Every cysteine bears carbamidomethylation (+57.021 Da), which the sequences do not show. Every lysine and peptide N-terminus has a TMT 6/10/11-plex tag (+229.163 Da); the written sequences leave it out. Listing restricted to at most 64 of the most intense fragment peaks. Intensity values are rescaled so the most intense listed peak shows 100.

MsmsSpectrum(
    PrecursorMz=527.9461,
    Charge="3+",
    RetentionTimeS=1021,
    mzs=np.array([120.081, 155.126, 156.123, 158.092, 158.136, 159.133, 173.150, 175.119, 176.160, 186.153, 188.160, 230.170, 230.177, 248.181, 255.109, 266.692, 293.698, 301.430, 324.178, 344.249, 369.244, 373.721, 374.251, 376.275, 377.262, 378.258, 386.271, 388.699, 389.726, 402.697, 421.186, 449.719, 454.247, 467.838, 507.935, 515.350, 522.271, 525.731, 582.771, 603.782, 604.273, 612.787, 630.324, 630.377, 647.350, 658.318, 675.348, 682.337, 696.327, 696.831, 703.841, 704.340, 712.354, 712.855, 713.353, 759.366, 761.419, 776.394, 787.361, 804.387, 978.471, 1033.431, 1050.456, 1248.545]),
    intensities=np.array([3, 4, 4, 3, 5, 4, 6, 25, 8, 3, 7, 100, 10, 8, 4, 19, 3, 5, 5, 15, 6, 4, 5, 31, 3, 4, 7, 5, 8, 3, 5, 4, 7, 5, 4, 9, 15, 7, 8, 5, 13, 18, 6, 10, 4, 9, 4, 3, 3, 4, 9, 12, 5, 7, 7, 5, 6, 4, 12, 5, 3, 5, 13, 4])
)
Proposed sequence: RCEEMDRK 99%
Modifications: only the fixed ones | Error: -0.3 ppm | Explained intensity: 51% | Source protein: V-type proton ATPase 116 kDa subunit a 1 (Atp6v0a1, Q9Z1G4) | Location: 57-64 | Organism: Mus musculus
Peak annotations: 376.275: y1, 266.692: y2²⁺, 389.726: y4²⁺, 454.247: y5²⁺, 386.271: b1, 675.348: b3, 804.387: b4, 402.697: b4²⁺, 1050.456: b6, 525.731: b6²⁺, 603.782: b7²⁺, 515.350: y2-NH3, 630.377: y3-NH3, 761.419: y4-NH3, 658.318: b3-NH3, 787.361: b4-NH3, 1033.431: b6-NH3, 647.350: a3, 776.394: a4, 522.271: precursor-NH3³⁺, 230.170: tag ion

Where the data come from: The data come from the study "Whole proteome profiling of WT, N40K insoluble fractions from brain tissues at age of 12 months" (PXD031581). Sample from Mus musculus. Recorded for this sample: run type: fraction series; material: hippocampus; time: 12 months of age; extract: RIPA-insoluble fraction (8 M urea, 2% SDS); tmt mix: wild type and N40K transgenic; fraction: 30. Digestion enzyme: trypsin. Tandem mass spectra were obtained on Q Exactive HF by means of HCD fragmentation.